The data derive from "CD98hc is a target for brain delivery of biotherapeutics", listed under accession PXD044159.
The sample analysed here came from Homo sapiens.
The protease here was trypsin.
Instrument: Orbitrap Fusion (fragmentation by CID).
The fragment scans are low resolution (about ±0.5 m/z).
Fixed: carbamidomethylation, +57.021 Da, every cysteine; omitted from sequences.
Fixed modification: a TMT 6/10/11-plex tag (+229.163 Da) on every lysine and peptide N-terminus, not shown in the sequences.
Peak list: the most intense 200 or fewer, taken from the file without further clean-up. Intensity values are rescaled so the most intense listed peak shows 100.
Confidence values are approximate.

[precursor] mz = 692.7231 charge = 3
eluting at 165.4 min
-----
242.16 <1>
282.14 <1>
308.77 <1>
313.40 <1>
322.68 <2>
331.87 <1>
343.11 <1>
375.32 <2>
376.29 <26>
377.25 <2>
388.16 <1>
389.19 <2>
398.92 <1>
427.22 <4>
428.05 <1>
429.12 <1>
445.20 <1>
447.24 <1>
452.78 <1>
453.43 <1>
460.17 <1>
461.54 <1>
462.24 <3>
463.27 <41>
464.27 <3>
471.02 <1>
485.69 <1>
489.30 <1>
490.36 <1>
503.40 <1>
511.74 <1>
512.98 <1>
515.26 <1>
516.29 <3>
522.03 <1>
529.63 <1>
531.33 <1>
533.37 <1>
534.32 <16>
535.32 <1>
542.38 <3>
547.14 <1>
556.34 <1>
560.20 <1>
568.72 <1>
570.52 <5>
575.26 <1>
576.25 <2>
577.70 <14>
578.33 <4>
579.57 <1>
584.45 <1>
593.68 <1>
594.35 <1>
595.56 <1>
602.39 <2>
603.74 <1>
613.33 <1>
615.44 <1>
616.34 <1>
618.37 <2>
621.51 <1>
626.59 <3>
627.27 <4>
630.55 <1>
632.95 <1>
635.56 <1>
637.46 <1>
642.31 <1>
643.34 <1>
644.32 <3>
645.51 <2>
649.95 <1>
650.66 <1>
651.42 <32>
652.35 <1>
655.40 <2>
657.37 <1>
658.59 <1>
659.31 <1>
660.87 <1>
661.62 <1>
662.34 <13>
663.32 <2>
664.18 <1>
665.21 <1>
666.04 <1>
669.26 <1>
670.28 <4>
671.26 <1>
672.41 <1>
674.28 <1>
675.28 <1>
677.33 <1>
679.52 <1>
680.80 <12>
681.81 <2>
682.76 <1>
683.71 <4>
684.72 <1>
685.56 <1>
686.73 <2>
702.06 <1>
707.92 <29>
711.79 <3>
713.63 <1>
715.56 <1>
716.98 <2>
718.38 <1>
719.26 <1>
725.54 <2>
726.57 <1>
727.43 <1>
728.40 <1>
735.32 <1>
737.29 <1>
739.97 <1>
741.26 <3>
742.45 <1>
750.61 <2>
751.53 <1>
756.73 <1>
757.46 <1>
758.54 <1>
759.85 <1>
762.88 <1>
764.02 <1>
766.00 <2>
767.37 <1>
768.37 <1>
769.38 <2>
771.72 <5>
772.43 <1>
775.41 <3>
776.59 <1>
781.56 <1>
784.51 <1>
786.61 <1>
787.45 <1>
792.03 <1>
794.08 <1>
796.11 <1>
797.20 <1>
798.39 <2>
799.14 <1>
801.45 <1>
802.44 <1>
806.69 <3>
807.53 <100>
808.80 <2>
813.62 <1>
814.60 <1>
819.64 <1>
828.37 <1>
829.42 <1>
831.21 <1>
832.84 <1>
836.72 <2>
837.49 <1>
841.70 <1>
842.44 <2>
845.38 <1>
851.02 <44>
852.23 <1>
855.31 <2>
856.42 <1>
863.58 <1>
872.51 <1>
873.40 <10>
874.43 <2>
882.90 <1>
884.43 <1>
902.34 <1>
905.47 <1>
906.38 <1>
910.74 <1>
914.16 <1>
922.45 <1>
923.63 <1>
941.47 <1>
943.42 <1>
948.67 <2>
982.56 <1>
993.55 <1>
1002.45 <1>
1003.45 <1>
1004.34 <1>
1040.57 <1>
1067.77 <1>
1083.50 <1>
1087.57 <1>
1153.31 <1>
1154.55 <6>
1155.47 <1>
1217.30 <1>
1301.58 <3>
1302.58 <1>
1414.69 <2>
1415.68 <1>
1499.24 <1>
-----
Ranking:
#1 LCDPSAPLAFLQASK (almost certain)
Modified residues: only the fixed ones; Chemical formula: C88[13C]8H156N20[15N]2O26S; Calculated monoisotopic mass: 2075.1491 Da; Bond coverage: 9 of 14; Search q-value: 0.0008; Source protein: Adhesion G protein-coupled receptor B1 (ADGRB1, O14514); Protein positions: 126-140; Protein's organism: Homo sapiens; Precursor neutral mass: 2075.147 Da
Annotated peaks: 807.53 b13++, 851.02 b14++, 463.27 y2, 651.42 b10++, 707.92 b11++, 376.29 y1, 534.32 y3, 577.70 b9++, 662.34 y4, 873.40 b6, 1154.55 b9, 464.27 y2 13C, 644.32 y4-H2O, 775.41 y5, 516.29 y3-H2O, 1301.58 b10, 542.38 b8++, 618.37 b3, 686.73 precursor-H2O+++, 798.39 b13-H2O++, 377.25 y1 13C, 602.39 y9++, 1414.69 b11, 874.43 b6 13C, 663.32 y4 13C, 535.32 y3 13C, 1302.58 b10 13C, 1155.47 b9 13C, 1415.68 b11 13C, 776.59 y5 13C